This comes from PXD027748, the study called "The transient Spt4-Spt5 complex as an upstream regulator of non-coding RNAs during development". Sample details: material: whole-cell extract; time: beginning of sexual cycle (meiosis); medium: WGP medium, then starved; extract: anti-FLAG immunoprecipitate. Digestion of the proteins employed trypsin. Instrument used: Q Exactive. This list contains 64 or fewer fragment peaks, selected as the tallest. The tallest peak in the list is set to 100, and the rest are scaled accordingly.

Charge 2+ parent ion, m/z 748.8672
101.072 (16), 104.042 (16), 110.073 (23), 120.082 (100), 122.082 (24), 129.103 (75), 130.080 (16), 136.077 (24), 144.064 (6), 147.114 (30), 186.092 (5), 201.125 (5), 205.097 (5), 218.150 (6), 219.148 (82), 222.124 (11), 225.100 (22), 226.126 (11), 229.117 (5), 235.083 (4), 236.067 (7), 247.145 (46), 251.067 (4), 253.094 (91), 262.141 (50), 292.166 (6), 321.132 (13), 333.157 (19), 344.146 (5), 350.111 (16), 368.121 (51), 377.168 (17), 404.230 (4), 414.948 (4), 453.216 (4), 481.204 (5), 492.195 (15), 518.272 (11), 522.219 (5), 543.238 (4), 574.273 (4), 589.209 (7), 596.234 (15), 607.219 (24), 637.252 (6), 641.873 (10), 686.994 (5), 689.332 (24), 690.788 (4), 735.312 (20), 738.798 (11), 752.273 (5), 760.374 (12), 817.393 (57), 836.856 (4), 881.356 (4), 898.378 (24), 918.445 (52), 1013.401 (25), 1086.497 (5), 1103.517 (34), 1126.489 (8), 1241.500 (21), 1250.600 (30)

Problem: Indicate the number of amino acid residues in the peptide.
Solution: 14 residues.

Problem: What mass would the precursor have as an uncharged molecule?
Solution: (m/z − 1.00728) × 2 = 1495.720 Da.

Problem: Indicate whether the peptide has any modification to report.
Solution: The answer is no.

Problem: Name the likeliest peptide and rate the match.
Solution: FVFGQTGAGNNWAK (99%)

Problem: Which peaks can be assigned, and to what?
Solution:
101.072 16 imm. Q
104.042 16 none
110.073 23 none
120.082 100 imm. F
122.082 24 none
129.103 75 y1-H2O
130.080 16 none
136.077 24 none
144.064 6 none
147.114 30 y1
186.092 5 none
201.125 5 y2-NH3
205.097 5 none
218.150 6 y2
219.148 82 a2
222.124 11 none
225.100 22 none
226.126 11 none
229.117 5 none
235.083 4 none
236.067 7 none
247.145 46 b2
251.067 4 none
253.094 91 none
262.141 50 none
292.166 6 none
321.132 13 none
333.157 19 int FGQ
344.146 5 none
350.111 16 none
368.121 51 none
377.168 17 none
404.230 4 y3
414.948 4 none
453.216 4 none
481.204 5 none
492.195 15 none
518.272 11 y4
522.219 5 none
543.238 4 none
574.273 4 none
589.209 7 none
596.234 15 none
607.219 24 none
637.252 6 none
641.873 10 none
686.994 5 none
689.332 24 y6
690.788 4 none
735.312 20 none
738.798 11 none
752.273 5 none
760.374 12 y7
817.393 57 y8
836.856 4 none
881.356 4 none
898.378 24 none
918.445 52 y9
1013.401 25 none
1086.497 5 y11-NH3
1103.517 34 y11
1126.489 8 none
1241.500 21 none
1250.600 30 y12

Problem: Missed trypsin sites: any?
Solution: No, none.

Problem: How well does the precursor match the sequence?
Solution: Computed m/z 748.8677, giving -0.6 ppm error.

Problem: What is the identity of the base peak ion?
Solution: The identity of the m/z 120.082 peak is imm. F: the immonium ion of phenylalanine.

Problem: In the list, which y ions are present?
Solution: y1, y2, y3, y4, y6, y7, y8, y9, y11 and y12.